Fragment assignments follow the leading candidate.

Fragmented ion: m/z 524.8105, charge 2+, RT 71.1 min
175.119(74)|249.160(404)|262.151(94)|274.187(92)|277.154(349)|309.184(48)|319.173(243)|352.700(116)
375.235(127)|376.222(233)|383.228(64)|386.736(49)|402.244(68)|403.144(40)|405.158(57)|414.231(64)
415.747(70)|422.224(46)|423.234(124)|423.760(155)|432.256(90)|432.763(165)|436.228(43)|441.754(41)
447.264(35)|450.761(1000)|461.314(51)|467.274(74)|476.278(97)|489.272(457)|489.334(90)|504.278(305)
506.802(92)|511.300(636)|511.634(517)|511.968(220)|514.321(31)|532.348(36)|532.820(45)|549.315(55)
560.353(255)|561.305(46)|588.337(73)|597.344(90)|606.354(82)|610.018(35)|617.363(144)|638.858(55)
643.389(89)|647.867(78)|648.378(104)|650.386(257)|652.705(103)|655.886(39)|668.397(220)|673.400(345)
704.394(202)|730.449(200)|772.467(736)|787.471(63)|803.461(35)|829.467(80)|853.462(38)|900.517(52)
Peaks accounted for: 175.119: y1, 262.151: y2, 319.173: y3, 432.256: y4, 673.400: y7, 772.467: y8, 386.736: y8^2+, 277.154: b2, 376.222: b3, 617.363: b6, 730.449: b7, 787.471: b8, 249.160: a2
Proposed peptide: YLVLAGLGSR [50%] or YIVLAGLGSR [50%]

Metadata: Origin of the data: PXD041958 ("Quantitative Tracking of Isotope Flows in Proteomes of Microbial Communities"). The study develops a proteomic stable isotope probing method that identifies and quantifies 15N incorporation into thousands of proteins from microbial community samples. It was validated with acid mine drainage biofilm standards of known 15N enrichment and then used to follow 15N flow from established into regrowing biofilms over time. These runs are repeat injections of one dynamic SIP sample at the first time point. Recorded for this sample: organism: acid mine drainage microbial community; material: biofilm; time: time point 0; setting: laboratory bioreactor, 40 °C, aerobic. The proteins underwent trypsin digestion. The fragmentation method was CID, and the measurements were made on LTQ Orbitrap Velos.